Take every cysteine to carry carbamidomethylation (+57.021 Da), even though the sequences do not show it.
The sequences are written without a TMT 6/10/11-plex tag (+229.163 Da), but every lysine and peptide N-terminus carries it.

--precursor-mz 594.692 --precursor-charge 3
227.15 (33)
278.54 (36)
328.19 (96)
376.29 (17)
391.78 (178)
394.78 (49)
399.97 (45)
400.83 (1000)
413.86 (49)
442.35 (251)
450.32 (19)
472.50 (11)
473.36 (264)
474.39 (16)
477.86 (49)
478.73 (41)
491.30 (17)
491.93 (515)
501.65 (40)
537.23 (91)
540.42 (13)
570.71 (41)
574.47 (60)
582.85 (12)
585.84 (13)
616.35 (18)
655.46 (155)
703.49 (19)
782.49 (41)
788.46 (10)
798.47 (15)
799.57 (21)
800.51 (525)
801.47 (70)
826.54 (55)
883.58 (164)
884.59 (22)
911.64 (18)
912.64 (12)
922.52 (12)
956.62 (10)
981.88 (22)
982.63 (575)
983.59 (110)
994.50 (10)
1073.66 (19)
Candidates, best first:
1. IICPIGVPETPK	0.99
Modifications: only the fixed ones
Calculated monoisotopic mass: 1781.0527 Da
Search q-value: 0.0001
Source protein: Nucleosome-remodeling factor subunit BPTF (BPTF, Q12830)
Residues: 1967-1978
Taxon: Homo sapiens
Measured neutral mass: 1781.054 Da
Order not shown by the fragments: I1-C3, P4-I5, P8-E9, P11-K12
Peaks accounted for: y5-18^2 391.78, y5^2 400.83, b5^2 413.86, b6^2 442.35, y2 473.36, y2 M+1 474.39, b7^2 491.93, y3 574.47, b3 616.35, y5-18 782.49, y5 800.51, y5 M+1 801.47, b5 826.54, b6 883.58, b6 M+1 884.59, y7 956.62, b7 982.63, b7 M+1 983.59

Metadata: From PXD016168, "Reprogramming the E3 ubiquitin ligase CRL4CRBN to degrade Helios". Sample: Homo sapiens. Sample conditions: run type: fraction series; strain: Jurkat; material: cells; health: T-cell acute lymphoblastic leukemia cell line; time: 4 hours; tmt channels: vehicle (DMSO) x3, ALV1 1 µM, ALV2 1 µM; fraction: 8. Proteins were cut into peptides with trypsin. Recorded with CID fragmentation (instrument: Orbitrap Fusion Lumos). Fragment m/z values are accurate only to about 0.5.